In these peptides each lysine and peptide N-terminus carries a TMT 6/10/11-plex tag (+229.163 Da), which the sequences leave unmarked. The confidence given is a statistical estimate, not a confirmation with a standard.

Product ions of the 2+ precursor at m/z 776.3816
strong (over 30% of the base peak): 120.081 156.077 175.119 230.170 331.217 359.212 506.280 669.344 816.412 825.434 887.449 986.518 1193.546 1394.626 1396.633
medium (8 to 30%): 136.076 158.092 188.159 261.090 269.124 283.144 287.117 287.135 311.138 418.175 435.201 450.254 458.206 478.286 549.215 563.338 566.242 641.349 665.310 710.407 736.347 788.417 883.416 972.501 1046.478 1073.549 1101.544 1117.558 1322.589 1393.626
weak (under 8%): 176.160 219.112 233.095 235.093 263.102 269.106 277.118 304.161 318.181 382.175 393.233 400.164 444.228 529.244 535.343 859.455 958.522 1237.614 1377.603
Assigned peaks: imm F 120.081, imm Y 136.076, y1-NH3 158.092, y1 175.119, internal-FA 219.112, tag ion 230.170, internal-ME-CO 233.095, internal-ME 261.090, internal-FY-CO 283.144, y2-NH3 287.135, y2 304.161, internal-FY 311.138, internal-FAV 318.181, a1 331.217, b1 359.212, internal-YFA 382.175, y3-NH3 418.175, y3 435.201, internal-FYF 458.206, a2 478.286, b2 506.280, internal-FYFA 529.244, y4-NH3 549.215, y4 566.242, a3 641.349, y5 665.310, b3 669.344, y6 736.347, a4 788.417, b4 816.412, a5 859.455, y7 883.416, b5 887.449, a6 958.522, b6 986.518, y8 1046.478, b7 1117.558, y9 1193.546
Possible peptides:
1) EFYFAVMMER, firm
Modified residues: only the fixed ones
Error: +1.4 ppm
Explained intensity: 67%

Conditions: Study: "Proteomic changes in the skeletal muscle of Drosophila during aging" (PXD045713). The sample comes from Drosophila melanogaster. Recorded for this sample: run type: fraction series; strain: w1118; material: thorax (skeletal muscle), male; mixed conditions: age 1 week and 8 weeks; fraction: 2. Digestion enzyme: trypsin. Note that the data were acquired on Orbitrap Fusion with HCD fragmentation.